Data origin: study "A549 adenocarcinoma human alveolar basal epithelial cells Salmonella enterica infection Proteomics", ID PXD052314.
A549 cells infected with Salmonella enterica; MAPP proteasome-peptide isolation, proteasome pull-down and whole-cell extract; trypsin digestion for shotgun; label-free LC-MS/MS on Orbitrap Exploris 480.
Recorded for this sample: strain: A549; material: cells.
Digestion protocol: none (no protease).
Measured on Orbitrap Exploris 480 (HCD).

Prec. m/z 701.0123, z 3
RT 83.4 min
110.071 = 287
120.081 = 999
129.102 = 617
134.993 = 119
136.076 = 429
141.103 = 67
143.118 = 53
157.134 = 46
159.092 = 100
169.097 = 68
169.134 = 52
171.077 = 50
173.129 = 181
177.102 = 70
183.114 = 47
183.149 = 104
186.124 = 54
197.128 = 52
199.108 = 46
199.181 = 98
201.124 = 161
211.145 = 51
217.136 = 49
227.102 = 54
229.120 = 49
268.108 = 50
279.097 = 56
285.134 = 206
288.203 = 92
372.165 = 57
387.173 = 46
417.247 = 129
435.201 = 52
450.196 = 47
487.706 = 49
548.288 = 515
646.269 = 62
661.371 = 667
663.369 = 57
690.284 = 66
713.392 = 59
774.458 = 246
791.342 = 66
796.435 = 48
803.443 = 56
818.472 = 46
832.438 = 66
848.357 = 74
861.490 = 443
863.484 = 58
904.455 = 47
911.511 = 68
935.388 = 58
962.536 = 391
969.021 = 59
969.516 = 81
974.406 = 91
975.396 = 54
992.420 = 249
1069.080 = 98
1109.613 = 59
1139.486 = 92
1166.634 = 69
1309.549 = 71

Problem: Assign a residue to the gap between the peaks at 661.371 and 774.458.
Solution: Subtraction gives 113.087, which matches the residue mass of leucine or isoleucine (L/I) (113.084).

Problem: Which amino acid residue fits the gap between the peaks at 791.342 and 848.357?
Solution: That is a gap of 57.015, so it matches glycine (G) (residue mass 57.021).

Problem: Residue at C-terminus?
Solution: That is leucine or isoleucine (L/I).

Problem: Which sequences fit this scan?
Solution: FHSFGGGTGSGFTSLLMERL (0.99)

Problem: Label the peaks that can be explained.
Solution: 110.071 (immonium H), 120.081 (immonium F), 173.129 (SL-28 internal), 183.114 (SL-18 internal), 201.124 (SL internal), 285.134 (b2), 288.203 (y2), 372.165 (b3), 387.173 (b8-18^2), 417.247 (y3), 487.706 (b11-18^2), 548.288 (y4), 661.371 (y5), 774.458 (y6), 791.342 (b8), 848.357 (b9), 861.490 (y7), 935.388 (b10), 962.536 (y8), 974.406 (b11-18), 992.420 (b11), 1109.613 (y9), 1139.486 (b12), 1166.634 (y10), 1309.549 (b14-18)

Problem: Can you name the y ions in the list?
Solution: y2, y3, y4, y5, y6, y7, y8, y9 and y10.

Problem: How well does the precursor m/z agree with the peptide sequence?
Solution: Expected m/z 701.0106; deviation +2.5 ppm.